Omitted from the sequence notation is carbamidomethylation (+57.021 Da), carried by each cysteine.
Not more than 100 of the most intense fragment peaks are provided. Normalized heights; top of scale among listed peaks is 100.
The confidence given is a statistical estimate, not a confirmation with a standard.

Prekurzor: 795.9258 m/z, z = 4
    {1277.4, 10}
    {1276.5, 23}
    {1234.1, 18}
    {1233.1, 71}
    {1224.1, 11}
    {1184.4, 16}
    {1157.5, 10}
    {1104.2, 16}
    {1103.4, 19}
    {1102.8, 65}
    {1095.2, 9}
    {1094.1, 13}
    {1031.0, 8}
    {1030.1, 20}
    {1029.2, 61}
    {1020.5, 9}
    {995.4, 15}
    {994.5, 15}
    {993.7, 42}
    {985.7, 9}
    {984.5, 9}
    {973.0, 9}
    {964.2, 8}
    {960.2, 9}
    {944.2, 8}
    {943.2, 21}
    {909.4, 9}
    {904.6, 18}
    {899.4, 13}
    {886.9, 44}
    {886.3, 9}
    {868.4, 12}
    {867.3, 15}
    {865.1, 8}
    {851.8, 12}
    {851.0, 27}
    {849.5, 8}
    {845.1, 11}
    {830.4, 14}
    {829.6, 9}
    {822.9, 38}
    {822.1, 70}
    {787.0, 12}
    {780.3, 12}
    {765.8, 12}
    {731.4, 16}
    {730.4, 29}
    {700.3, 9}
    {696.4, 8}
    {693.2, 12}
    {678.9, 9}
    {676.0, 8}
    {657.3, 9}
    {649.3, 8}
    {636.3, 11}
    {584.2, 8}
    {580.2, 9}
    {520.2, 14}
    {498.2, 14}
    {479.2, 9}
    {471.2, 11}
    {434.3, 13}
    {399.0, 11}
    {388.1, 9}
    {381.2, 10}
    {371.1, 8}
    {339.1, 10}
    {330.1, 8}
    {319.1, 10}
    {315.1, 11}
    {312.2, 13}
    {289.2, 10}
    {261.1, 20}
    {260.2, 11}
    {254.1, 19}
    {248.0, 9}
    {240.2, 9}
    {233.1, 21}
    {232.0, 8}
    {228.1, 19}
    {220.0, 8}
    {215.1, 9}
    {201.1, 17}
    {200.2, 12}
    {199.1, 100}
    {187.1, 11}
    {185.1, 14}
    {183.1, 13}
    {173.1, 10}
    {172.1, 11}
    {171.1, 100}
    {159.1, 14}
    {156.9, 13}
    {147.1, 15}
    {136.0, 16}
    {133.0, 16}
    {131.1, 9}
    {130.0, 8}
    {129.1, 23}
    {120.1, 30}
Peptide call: VVLSACSPYFATLLQEQYDKHPIFILK
Posterior probability: 99%
Precursor mass error: +0.4 ppm | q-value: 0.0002 | Neutral mass: 3179.674 Da | Stretches of unproven order: S4-C6, L14-D19, P22-I23, F24-I25
Ion assignments: {"immonium F": 120.1, "y1-H2O": 129.1, "immonium Y": 136.0, "y1": 147.1, "a2": 171.1, "b2": 199.1, "y2": 260.2, "b3": 312.2, "b4-H2O": 381.2, "y4": 520.2, "b13-H2O++": 696.4, "y6": 730.4, "y6 iso1": 731.4, "y20+++": 822.1, "y7-H2O": 849.5, "y14++": 886.9, "y15++": 943.2, "y16++": 993.7, "y8": 995.4, "y17++": 1029.2, "y18++": 1102.8, "b20++": 1157.5, "y19++": 1184.4, "y20++": 1233.1, "y21++": 1276.5}

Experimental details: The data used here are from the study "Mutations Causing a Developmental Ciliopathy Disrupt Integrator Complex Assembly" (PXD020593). Species in the dataset: Drosophila melanogaster and Homo sapiens. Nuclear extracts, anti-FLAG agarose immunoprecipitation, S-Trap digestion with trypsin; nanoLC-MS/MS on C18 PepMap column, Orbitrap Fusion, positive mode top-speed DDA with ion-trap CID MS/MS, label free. The protein sample was treated with trypsin for digestion. Recorded on Orbitrap Fusion. Fragments were measured at unit resolution, so match them within 0.5 m/z.